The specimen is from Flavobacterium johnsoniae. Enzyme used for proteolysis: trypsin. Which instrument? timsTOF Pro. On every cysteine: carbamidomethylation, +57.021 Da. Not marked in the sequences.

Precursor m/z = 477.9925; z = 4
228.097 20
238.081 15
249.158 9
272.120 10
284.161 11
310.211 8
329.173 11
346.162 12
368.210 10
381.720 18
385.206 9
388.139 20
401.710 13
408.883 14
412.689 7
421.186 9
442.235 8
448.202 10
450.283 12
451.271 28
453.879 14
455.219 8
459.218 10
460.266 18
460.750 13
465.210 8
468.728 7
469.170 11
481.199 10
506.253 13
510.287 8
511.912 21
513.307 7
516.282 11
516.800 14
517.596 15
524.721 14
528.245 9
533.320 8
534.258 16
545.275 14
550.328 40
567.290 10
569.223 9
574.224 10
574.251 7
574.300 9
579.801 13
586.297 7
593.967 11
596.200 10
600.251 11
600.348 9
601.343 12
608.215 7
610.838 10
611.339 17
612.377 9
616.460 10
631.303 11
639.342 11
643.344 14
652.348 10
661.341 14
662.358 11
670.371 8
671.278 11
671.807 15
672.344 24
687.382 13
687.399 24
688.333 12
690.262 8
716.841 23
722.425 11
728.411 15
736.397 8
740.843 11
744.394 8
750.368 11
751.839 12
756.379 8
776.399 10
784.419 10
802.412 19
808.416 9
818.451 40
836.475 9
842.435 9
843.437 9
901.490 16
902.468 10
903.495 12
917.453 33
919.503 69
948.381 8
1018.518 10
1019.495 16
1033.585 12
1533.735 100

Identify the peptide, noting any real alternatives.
{"IYVTGNDKTN[Deamidated]DHVIYR": "high, 95%"}

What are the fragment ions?
1533.74: y13 | 550.33: y4 | 917.45: y7 | 451.27: y3 | 687.40: y5 | 716.84: y12(2+) | 511.91: y13(3+) | 802.41: y6 | 671.81: b12-17(2+) | 545.28: b10-18(2+) | 453.88: b12(3+) | 401.71: y6(2+) | 688.33: y11(2+) | 516.28: b5-18 | 631.30: y10(2+) | 459.22: y11(3+) | 784.42: y6-18 | 249.16: a2 | 670.37: y5-17

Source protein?
Outer membrane protein assembly factor BamA (BKM63_09440, A0A1J7BTF1), residues 402 to 417 (not unique: other genes encoding it, 1).

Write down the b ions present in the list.
b12.

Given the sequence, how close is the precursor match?
Referenced to the computed m/z of 477.9917, the error is +1.6 ppm.

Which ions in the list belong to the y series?
y3, y4, y5, y6, y7, y10, y11, y12 and y13.